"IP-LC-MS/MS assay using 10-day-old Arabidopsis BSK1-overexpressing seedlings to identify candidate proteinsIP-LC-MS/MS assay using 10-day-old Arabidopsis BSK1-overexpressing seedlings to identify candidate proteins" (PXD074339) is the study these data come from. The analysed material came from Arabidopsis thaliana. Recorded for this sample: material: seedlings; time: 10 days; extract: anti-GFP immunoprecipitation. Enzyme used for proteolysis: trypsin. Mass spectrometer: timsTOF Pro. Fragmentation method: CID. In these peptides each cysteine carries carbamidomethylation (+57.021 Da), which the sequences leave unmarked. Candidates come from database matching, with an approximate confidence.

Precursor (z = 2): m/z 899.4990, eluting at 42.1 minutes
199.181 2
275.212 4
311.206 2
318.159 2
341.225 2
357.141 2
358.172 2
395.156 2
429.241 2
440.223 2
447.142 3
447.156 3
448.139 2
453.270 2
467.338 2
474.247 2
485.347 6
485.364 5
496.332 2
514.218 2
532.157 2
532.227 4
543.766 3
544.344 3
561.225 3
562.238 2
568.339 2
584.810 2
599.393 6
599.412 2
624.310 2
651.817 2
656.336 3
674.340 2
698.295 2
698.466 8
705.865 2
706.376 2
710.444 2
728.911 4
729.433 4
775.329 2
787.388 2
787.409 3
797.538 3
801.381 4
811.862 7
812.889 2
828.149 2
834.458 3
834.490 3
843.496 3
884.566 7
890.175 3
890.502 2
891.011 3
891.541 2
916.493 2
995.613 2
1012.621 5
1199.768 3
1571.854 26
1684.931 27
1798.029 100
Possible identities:
#1 IIN[Deamidated]SDEIQSVVNPIKK: 98%
Calculated mass: 1796.9884 Da
Precursor mass error: -2.7 ppm
Explained intensity: 35%
Cleavages seen: 11 of 15
Order taken from the database: D5-I7, P13-I14
Marked peaks: 199.181 -> a2; 275.212 -> y2; 429.241 -> b4; 447.142 -> int N[Deamidated]SDE; 467.338 -> y4-H2O; 485.347 -> y4; 599.393 -> y5; 698.466 -> y6; 728.911 -> y13^2; 797.538 -> y7; 834.458 -> y15-NH3^2; 884.566 -> y8; 890.502 -> parent-H2O^2; 891.011 -> parent-NH3^2; 995.613 -> y9-NH3; 1012.621 -> y9; 1571.854 -> y14; 1684.931 -> y15